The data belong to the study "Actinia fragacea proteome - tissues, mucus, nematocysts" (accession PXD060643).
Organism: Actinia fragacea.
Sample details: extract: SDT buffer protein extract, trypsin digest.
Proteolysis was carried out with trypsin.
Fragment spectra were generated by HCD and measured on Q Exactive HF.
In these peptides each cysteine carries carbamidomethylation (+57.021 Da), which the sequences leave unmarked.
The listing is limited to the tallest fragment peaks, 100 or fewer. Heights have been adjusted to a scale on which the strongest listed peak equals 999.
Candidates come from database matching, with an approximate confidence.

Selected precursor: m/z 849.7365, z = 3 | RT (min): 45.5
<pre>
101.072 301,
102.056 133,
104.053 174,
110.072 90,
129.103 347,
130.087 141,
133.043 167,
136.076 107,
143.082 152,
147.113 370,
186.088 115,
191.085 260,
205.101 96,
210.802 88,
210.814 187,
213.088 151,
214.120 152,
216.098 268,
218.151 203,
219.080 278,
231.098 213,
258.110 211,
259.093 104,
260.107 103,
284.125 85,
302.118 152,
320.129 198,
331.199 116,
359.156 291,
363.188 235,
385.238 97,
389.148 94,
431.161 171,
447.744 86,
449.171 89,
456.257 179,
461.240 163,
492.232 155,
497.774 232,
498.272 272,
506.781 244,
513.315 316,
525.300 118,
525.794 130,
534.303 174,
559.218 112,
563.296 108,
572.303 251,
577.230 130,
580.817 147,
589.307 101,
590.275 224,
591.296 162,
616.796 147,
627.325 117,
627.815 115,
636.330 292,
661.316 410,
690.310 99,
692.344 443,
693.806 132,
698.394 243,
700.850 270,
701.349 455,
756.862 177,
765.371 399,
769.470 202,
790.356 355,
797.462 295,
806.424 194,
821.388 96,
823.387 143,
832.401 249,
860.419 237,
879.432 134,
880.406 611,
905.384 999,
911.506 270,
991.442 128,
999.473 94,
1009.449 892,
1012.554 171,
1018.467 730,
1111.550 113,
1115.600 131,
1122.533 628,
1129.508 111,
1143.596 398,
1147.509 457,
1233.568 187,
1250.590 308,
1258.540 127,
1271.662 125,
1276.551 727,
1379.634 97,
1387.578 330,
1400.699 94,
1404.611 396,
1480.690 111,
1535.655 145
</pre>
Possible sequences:
1) RKLDGQVNTMQEELDEAENEAK | almost certain, 99%
Mods: none | Elemental formula: C103H171N31O42S | Monoisotopic mass: 2546.1919 Da | Protein match: Myosin heavy chain, striated muscle-like isoform X1 (LOC116299520, A0A6P8IE54) | Protein positions: 1718-1739
Assignments: y1 = 147.11, y2 = 218.15, y4 = 461.24, y5 = 590.28, y6 = 661.32, y7 = 790.36, y8 = 905.38, y9 = 1018.47, y10 = 1147.51, y11 = 1276.55, y12 = 1404.61, y13 = 1535.66, b4 = 513.32, b6 = 698.39, b7 = 797.46, b8 = 911.51, b8++ = 456.26, b9 = 1012.55, b9++ = 506.78, b10 = 1143.60, b10++ = 572.30, b11 = 1271.66, b11++ = 636.33, b12 = 1400.70, b12++ = 700.85, b13++ = 765.37, b15++ = 879.43, y1-H2O = 129.10, y1-NH3 = 130.09, y10-H2O = 1129.51, y11-H2O = 1258.54, y12-NH3 = 1387.58, y12-H2O++ = 693.81, y18-NH3++ = 1009.45, b8-NH3++ = 447.74, b9-H2O++ = 497.77, b9-NH3++ = 498.27, b10-H2O++ = 563.30, b11-H2O++ = 627.33, b11-NH3++ = 627.82, b12-NH3++ = 692.34, b13-NH3++ = 756.86, a7 = 769.47, a10 = 1115.60, int. GQ = 186.09, int. VN = 214.12, int. NT = 216.10, int. EE-CO = 231.10, int. QE = 258.11, int. EE = 259.09, int. MQ = 260.11, int. MQE = 389.15, imm Q = 101.07, imm E = 102.06, imm M = 104.05, b12++ isotope = 701.35